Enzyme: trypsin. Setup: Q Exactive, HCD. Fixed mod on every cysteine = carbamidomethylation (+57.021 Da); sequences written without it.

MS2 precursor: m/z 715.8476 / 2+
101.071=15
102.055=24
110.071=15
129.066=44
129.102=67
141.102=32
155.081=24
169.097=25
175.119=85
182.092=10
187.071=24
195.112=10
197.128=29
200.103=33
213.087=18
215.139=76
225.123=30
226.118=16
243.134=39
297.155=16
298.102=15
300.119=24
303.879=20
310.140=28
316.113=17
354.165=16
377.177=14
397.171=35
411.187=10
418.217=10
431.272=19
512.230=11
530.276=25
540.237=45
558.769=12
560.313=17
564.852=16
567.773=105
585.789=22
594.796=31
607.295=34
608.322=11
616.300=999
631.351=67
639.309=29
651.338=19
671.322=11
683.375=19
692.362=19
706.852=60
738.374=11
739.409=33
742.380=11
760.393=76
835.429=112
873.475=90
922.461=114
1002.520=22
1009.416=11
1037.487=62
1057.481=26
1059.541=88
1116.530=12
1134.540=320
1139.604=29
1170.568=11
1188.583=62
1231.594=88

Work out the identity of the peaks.
y1 (175.119); y3 (377.177); y4 (540.237); y5 (639.309); y6 (738.374); y7 (835.429); y7++ (418.217); y8 (922.461); y9 (1037.487); y10 (1134.540); y10++ (567.773); y11 (1231.594); y11++ (616.300); b2 (129.066); b3 (200.103); b4 (297.155); y10-H2O (1116.530); y10-H2O++ (558.769); y11-H2O++ (607.295); b3-H2O (182.092); a2 (101.071); internal AP-CO (141.102); internal AP (169.097); internal PP (195.112); internal PV (197.128); internal PD (213.087); internal PDS (300.119); internal PPD (310.140); internal PPDS (397.171)

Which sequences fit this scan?
GAAPPDSPVVYSDR
Chance of being right: 0.99

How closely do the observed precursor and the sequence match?
Theoretical m/z 715.8492; mass error -2.2 ppm.

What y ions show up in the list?
y1, y3, y4, y5, y6, y7, y8, y9, y10 and y11.